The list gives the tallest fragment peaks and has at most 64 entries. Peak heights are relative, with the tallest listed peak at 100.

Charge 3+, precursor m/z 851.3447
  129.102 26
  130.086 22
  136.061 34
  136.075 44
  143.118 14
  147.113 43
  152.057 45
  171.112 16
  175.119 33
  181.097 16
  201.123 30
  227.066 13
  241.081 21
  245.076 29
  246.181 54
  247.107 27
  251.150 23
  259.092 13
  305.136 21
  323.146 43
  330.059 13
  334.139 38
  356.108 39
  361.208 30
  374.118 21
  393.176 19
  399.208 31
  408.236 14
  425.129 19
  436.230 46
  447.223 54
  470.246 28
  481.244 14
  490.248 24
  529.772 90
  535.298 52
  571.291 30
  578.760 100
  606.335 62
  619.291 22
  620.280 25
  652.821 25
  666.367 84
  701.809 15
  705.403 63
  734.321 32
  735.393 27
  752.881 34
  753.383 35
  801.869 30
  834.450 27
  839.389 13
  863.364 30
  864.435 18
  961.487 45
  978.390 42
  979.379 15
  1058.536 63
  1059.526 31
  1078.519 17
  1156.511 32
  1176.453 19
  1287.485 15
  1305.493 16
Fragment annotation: 147.11 y1 | 246.18 y2 | 361.21 y3 | 490.25 y4 | 619.29 y5 | 734.32 y6 | 863.36 y7 | 978.39 y8 | 323.15 b3 | 436.23 b4 | 535.30 b5 | 606.34 b6 | 705.40 b7 | 834.45 b8 | 1078.52 b10 | 129.10 y1-H2O | 130.09 y1-NH3 | 1176.45 y10-H3PO4 | 1305.49 y11-H3PO4 | 305.14 b3-H2O | 408.24 a4 | 356.11 internal-EED-H2O | 374.12 internal-EED
Candidate: GQHLVAVEEDAES[Phospho]EDEDEEDVK
Est. probability: 0.99
Mods: phosphorylation on S13; Formula: C100H155N26O50P; Matched intensity: 37%; Cleavages seen: 15 of 21; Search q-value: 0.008; Protein: Nucleophosmin (Npm1, Q61937); Protein's organism: Mus musculus; Observed mass: 2551.012 Da; Peptide ends: one end was not made by the enzyme; Stretches of unproven order: G1-H3, E9-D10, A11-E14

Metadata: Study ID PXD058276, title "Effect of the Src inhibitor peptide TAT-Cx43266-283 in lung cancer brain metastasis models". This one is from Mus musculus. Lysis in 8 M urea/HEPES with phosphatase inhibitors, reduction with DTT, alkylation with iodoacetamide, immobilized trypsin digestion, AssayMAP Bravo desalting and TiO2 phosphopeptide enrichment; LC-MS/MS on a Q Exactive. Experimental condition: extract: phosphopeptides (titanium dioxide enrichment). Proteolysis was carried out with trypsin. The experiment used Q Exactive as its mass spectrometer.